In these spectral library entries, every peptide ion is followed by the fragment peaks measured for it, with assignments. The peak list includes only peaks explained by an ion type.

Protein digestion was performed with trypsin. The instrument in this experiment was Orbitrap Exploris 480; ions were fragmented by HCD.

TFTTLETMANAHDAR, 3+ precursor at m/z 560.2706
104.053 10 immonium M
110.072 6 immonium H
120.081 20 immonium F
175.120 6 y1
185.093 9 internal TT-H2O
187.145 14 internal TL-CO
203.103 12 internal TT
215.141 10 internal TL
221.130 100 a2
243.136 8 internal LE
246.158 28 y2
249.125 26 b2
332.162 4 b3-H2O
344.185 6 internal TLE
361.186 7 y3
377.686 6 y7^2+
433.207 4 b4-H2O
493.726 12 y9^2+
498.245 15 y4
549.250 10 y10-H2O^2+
558.251 11 y10^2+
569.282 11 y5
614.793 12 y11^2+
665.312 6 y12^2+
683.324 21 y6
715.844 5 y13^2+
754.363 31 y7
885.402 22 y8
986.447 25 y9
1115.494 17 y10
1228.583 5 y11
Confidence: 99%

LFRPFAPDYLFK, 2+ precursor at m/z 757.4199
101.108 2 immonium K
112.088 2 immonium R-NH3
120.081 43 immonium F
129.103 31 y1-H2O
130.087 21 y1-NH3
136.076 34 immonium Y
147.114 47 y1
213.088 7 internal PD
233.166 7 a2
261.162 3 b2
276.172 11 y2-H2O
277.155 5 y2-NH3
294.183 75 y2
316.168 2 internal PFA
376.150 4 internal PDY
389.266 3 a3
407.267 14 y3
417.263 23 b3
472.755 10 b8^2+
489.238 3 internal PDYL
540.289 17 y9-H2O^2+
554.288 22 b9^2+
570.331 25 y4
610.831 7 b10^2+
618.832 2 y10-NH3^2+
633.392 2 a5
661.382 5 b5
704.431 6 a6
715.392 2 b6-NH3
732.423 25 b6
748.416 4 parent-H2O^2+
748.906 3 parent-NH3^2+
782.410 13 y6
853.446 4 y7
944.504 100 b8
1079.557 4 y9-H2O
1097.570 18 y9
1107.569 68 b9
1192.657 43 a10
1220.653 75 b10
1236.657 2 y10-NH3
1339.730 17 a11
1367.723 29 b11
Confidence: 99%

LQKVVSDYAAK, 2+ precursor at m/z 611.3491
129.103 64 y1-H2O
130.087 6 y1-NH3
136.077 4 immonium Y
147.114 17 y1
218.151 14 y2
225.125 23 b2-NH3
242.151 59 b2
289.189 11 y3
370.249 7 b3
437.172 5 internal SDYA
451.307 4 b4-H2O
452.251 23 y4
469.315 27 b4
482.263 6 y9-NH3^2+
490.778 45 y9^2+
545.802 27 y10-H2O^2+
554.803 9 y10^2+
567.282 5 y5
568.385 6 b5
602.835 5 parent-NH3^2+
654.313 39 y6
753.382 88 y7
770.439 5 b7
834.436 9 y8-H2O
852.451 94 y8
980.547 100 y9
Confidence: 99%

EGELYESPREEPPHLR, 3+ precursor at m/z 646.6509
102.056 12 a1
136.077 9 immonium Y
169.062 6 b2-H2O
175.122 10 y1
187.073 7 b2
298.106 14 b3-H2O
316.116 12 b3
411.189 10 b4-H2O
565.811 13 y9^2+
609.329 37 y10^2+
619.373 20 y5
664.842 7 y11-H2O^2+
665.343 8 y11-NH3^2+
673.848 68 y11^2+
755.380 97 y12^2+
755.883 100 y12^2+ 13C
803.405 6 y13-NH3^2+
811.922 29 y13^2+
812.422 34 y13^2+ 13C
876.438 7 y14^2+
876.948 10 y14^2+ 13C
Confidence: 99%

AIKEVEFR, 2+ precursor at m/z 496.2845
101.108 2 immonium K
102.055 3 immonium E
120.082 2 immonium F
157.134 63 a2
158.094 2 y1-NH3
175.120 10 y1
185.129 10 b2
213.124 2 b4-NH3^2+
240.135 5 internal KE-H2O
242.187 4 internal IK
258.147 2 internal KE
305.161 3 y2-NH3
313.227 2 b3
322.189 27 y2
395.710 23 y6-NH3^2+
404.223 68 y6^2+
424.258 3 b4-H2O
442.268 8 b4
451.232 11 y3
460.766 10 y7^2+
486.259 2 internal KEVE
487.278 2 parent-H2O^2+
541.336 2 b5
550.301 44 y4
661.334 7 y5-H2O
679.344 100 y5
790.420 4 y6-NH3
807.440 98 y6
920.533 2 y7
Confidence: 99%